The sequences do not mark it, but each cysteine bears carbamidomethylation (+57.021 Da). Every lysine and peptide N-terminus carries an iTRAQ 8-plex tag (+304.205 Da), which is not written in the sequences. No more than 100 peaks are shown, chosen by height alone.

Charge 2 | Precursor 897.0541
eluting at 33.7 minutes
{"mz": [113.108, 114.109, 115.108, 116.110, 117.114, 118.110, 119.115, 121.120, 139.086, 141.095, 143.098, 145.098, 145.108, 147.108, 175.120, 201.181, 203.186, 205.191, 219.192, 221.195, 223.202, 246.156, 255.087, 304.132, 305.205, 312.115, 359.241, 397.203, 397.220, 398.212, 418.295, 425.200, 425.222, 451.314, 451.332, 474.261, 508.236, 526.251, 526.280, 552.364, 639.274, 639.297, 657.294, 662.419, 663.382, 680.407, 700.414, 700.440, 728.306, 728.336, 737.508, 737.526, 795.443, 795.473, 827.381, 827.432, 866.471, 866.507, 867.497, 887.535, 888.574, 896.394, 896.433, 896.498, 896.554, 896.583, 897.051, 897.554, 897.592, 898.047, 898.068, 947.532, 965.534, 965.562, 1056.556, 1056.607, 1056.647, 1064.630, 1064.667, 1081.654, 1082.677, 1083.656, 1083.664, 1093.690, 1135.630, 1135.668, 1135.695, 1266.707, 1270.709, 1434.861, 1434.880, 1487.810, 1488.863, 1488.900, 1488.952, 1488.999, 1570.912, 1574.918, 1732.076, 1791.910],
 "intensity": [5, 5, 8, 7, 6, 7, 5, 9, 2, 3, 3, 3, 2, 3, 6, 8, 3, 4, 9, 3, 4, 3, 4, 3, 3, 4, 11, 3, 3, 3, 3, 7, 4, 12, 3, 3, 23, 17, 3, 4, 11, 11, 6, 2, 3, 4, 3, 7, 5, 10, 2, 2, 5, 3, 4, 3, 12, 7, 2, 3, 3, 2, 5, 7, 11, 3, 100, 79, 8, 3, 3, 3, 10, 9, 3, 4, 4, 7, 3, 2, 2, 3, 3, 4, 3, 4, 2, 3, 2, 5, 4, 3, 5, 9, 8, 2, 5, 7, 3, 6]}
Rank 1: KLQDLLDIAR - 0.90
Mods: only the fixed ones
Elemental formula: C66[13C]14H141N21[15N]2O22
Calculated monoisotopic mass: 1792.1032 Da
Cleavages seen: 6 of 9
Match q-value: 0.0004
Order not fixed by the main ion series: L2-D4
Marked peaks:
113.108	tag reporter
114.109	tag reporter
115.108	tag reporter
116.110	tag reporter
117.114	tag reporter
118.110	tag reporter
119.115	tag reporter
121.120	tag reporter
175.120	y1
246.156	y2
359.241	y3
474.261	y4
700.440	y6
737.508	b1
1056.607	y9
1093.690	b4
1434.880	b7

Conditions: The sample material stems from Arachis hypogaea. The sample: run type: fraction series; material: shell; extract: high-pH reversed-phase peptide fraction; itraq channels: mixed treatment conditions. Enzyme used for proteolysis: trypsin. Measurements were performed with TripleTOF 5600 as the instrument.